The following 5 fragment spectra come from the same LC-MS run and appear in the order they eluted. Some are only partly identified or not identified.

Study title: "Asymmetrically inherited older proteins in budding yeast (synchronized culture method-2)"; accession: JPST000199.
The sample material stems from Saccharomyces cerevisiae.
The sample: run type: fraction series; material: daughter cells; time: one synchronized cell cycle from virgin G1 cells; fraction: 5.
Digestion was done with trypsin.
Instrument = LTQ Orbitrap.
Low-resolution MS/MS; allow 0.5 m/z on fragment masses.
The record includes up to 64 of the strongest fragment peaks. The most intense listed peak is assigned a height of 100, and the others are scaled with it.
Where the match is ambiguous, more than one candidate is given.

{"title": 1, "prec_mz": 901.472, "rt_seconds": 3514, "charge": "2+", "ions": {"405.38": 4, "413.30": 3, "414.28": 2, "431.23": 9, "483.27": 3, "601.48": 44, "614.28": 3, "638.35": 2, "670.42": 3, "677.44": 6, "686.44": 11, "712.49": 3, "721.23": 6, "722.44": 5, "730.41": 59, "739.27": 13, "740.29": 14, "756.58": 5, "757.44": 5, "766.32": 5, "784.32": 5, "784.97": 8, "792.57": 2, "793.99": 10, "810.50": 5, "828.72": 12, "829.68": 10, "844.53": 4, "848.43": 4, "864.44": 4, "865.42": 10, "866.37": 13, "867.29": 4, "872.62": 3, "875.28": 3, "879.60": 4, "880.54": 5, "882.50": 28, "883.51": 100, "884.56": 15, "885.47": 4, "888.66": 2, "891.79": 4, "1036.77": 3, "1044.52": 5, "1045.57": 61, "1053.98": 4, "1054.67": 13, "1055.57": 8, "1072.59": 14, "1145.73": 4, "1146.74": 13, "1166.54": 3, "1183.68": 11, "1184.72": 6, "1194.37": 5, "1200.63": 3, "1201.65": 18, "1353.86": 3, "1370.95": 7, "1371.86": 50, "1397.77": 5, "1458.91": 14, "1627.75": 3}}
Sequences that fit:
  NTQSPQTPLVEPVTER[Label:13C(6)], 90%
Formula: C70[13C]6H126N22O28; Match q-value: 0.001; Protein: Pre-mRNA-splicing factor SNU114 (SNU114, P36048); Position in protein: 82-97; Organism: Saccharomyces cerevisiae
Annotated peaks: 413.30 [b4-H2O], 431.23 [b4], 638.35 [b6-H2O], 686.44 [y12++], 739.27 [b7-H2O], 740.29 [b7-NH3], 757.44 [b7], 793.99 [y14++], 844.53 [y15++], 1045.57 [y9], 1146.74 [y10], 1353.86 [y12-H2O], 1371.86 [y12], 1458.91 [y13]

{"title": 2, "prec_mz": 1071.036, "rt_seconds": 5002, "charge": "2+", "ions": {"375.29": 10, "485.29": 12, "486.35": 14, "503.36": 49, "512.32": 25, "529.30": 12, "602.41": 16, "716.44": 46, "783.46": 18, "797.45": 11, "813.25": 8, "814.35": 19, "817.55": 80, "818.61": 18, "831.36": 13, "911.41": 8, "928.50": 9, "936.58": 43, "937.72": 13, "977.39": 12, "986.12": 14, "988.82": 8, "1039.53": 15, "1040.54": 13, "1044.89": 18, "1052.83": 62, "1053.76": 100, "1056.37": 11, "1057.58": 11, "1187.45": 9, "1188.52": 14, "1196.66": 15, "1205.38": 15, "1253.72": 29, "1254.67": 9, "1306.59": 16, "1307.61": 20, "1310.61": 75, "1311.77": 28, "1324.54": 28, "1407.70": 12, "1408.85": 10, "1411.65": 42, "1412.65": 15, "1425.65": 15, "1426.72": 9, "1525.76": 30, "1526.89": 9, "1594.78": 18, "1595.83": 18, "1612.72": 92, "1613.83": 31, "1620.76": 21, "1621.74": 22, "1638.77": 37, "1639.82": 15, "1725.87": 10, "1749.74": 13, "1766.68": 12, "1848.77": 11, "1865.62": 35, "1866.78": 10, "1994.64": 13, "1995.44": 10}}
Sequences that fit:
  GIMNISNTGGEMLTNVQVEK[Label:13C(6)], 90%
Formula: C82[13C]6H151N25O32S2; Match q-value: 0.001; Protein: Assembly chaperone of RPL4 (ACL4, Q03771); Position in protein: 102-121; Organism: Saccharomyces cerevisiae
Annotated peaks: 512.32 [b5-NH3], 529.30 [b5], 814.35 [b8-NH3], 831.36 [b8], 911.41 [y17-H2O++], 936.58 [y8], 937.72 [y8 isotope], 986.12 [y18++], 1056.37 [b11-H2O], 1187.45 [b12-H2O], 1188.52 [b12-NH3], 1196.66 [y10], 1205.38 [b12], 1253.72 [y11], 1254.67 [y11 isotope], 1310.61 [y12], 1311.77 [y12 isotope], 1411.65 [y13], 1412.65 [y13 isotope], 1525.76 [y14], 1526.89 [y14 isotope], 1594.78 [y15-H2O], 1595.83 [y15-H2O isotope], 1612.72 [y15], 1613.83 [y15 isotope], 1725.87 [y16]

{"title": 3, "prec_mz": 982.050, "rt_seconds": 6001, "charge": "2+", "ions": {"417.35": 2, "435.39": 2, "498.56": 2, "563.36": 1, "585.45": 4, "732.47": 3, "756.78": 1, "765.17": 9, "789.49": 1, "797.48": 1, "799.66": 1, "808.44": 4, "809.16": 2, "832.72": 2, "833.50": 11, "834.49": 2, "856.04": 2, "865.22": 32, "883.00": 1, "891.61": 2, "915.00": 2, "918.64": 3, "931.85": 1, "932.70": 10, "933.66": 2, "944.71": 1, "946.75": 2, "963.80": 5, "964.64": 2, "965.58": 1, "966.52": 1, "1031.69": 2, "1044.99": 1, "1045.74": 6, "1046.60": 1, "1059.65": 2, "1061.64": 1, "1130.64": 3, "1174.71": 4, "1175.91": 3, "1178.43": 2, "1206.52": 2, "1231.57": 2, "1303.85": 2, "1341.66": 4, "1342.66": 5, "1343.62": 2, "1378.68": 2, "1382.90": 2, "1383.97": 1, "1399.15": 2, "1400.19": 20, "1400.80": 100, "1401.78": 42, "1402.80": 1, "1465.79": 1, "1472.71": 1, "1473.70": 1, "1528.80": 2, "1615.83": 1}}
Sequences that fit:
  LDISK[Label:13C(6)]PEEIVTFSGFLR[Label:13C(6)], 99%
Formula: C78[13C]12H143N21O27; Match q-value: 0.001; Protein: NADPH-dependent 1-acyldihydroxyacetone phosphate reductase (AYR1, P40471); Position in protein: 63-79; Organism: Saccharomyces cerevisiae
Annotated peaks: 585.45 [y5], 732.47 [y6], 833.50 [y7], 834.49 [y7 isotope], 918.64 [b8], 932.70 [y8], 933.66 [y8 isotope], 1045.74 [y9], 1046.60 [y9 isotope], 1130.64 [b10], 1174.71 [y10], 1175.91 [y10 isotope], 1303.85 [y11], 1378.68 [b12], 1382.90 [y12-H2O], 1383.97 [y12-H2O isotope], 1400.80 [y12], 1401.78 [y12 isotope]

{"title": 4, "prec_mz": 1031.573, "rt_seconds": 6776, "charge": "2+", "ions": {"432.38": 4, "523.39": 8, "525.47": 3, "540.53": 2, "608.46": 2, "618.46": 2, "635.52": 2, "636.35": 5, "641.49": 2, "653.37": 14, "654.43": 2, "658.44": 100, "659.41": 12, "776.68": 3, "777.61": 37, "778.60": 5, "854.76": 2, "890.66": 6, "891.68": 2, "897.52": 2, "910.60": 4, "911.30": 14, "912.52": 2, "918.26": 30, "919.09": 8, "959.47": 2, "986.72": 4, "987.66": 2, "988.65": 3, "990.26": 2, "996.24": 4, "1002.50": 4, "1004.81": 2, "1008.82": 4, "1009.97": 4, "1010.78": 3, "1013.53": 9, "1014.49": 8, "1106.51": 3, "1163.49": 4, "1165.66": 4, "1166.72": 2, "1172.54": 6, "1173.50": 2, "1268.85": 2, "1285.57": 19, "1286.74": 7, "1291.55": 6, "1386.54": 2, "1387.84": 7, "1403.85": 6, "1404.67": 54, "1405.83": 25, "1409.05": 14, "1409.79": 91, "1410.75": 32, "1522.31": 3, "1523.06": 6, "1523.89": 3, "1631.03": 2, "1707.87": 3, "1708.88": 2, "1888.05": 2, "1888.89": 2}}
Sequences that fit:
  IQIGQIPFQFILPEQER[Label:13C(6)], 80%
Annotated peaks: 523.39 [b5-NH3], 540.53 [b5], 635.52 [b6-H2O], 636.35 [b6-NH3], 653.37 [b6], 654.43 [b6 isotope], 777.61 [y6], 778.60 [y6 isotope], 854.76 [y14++], 890.66 [y7], 891.68 [y7 isotope], 897.52 [b8], 911.30 [y15++], 1165.66 [y9], 1166.72 [y9 isotope], 1172.54 [b10], 1173.50 [b10 isotope], 1268.85 [b11-NH3], 1285.57 [b11], 1286.74 [b11 isotope], 1409.79 [y11], 1410.75 [y11 isotope], 1523.06 [y12], 1523.89 [y12 isotope], 1707.87 [y14], 1708.88 [y14 isotope]

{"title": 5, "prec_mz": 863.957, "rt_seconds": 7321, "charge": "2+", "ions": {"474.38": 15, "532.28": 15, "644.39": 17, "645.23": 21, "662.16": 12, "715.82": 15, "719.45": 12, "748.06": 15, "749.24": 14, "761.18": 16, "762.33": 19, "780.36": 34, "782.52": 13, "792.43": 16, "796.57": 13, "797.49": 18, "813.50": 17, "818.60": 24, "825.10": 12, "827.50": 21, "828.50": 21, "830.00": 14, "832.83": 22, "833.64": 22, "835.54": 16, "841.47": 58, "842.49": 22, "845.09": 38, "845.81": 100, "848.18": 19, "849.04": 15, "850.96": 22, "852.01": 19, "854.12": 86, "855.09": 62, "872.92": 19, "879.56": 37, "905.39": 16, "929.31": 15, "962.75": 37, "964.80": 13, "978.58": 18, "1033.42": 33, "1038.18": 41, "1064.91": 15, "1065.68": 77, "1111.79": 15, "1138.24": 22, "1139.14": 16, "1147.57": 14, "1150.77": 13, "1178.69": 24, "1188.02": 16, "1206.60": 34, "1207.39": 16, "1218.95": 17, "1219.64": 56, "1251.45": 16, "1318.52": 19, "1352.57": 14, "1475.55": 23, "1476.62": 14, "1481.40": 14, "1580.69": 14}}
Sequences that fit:
  QFSWISVVNDLVGEK[Label:13C(6)], 70%
Annotated peaks: 532.28 [b4-NH3], 644.39 [b5-H2O], 645.23 [b5-NH3], 662.16 [b5], 780.36 [y7], 879.56 [y8], 978.58 [y9], 1065.68 [y10], 1178.69 [y11]